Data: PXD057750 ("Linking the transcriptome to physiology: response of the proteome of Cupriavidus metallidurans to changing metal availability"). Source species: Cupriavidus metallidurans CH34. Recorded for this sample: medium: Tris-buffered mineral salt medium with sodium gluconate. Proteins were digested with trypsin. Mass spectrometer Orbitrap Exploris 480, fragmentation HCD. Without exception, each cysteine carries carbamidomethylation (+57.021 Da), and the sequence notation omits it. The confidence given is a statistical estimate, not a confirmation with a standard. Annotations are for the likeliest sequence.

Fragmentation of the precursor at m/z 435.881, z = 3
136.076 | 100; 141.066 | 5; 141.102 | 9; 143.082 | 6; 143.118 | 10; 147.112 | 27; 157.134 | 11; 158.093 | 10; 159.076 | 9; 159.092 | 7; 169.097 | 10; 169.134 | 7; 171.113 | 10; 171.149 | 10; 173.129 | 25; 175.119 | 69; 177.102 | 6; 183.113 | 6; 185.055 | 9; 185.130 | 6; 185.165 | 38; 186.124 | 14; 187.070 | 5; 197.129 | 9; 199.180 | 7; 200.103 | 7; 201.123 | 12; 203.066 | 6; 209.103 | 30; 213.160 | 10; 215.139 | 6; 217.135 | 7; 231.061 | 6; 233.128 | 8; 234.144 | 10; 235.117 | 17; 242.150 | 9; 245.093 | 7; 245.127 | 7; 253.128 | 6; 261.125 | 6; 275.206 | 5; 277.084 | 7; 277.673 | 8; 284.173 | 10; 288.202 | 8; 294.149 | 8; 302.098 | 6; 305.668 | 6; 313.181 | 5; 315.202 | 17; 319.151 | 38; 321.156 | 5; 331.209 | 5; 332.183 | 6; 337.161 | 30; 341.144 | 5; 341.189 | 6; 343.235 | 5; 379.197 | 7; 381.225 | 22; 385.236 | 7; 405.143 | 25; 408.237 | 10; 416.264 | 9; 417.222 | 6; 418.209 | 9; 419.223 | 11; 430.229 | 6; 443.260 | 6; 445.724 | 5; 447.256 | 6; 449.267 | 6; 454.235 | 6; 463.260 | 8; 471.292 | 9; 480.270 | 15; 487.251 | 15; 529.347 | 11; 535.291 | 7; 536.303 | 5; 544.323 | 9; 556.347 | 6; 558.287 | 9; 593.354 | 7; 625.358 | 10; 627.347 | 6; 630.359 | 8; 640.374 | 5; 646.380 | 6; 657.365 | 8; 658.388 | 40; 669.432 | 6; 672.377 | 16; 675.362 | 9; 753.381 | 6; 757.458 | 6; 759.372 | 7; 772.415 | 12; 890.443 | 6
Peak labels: 147.11: y1 | 284.17: y2 | 381.23: y3 | 625.36: y5 | 313.18: y5 2+ | 277.08: b2 | 405.14: b3 | 341.14: b3-CH4SO | 136.08: Y immonium
Proposed peptide: M[Oxidation]EQLYPFPHK (very strong, 98%)
Explained intensity: 18%
Bond coverage: 6 of 9
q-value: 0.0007
Protein: 2-oxoglutarate dehydrogenase E1 component (sucA, Q1LLP7)
Taxon: Cupriavidus metallidurans
Measured neutral mass: 1304.621 Da
Stretches of unproven order: M1-E2, L4-Y5, P6-F7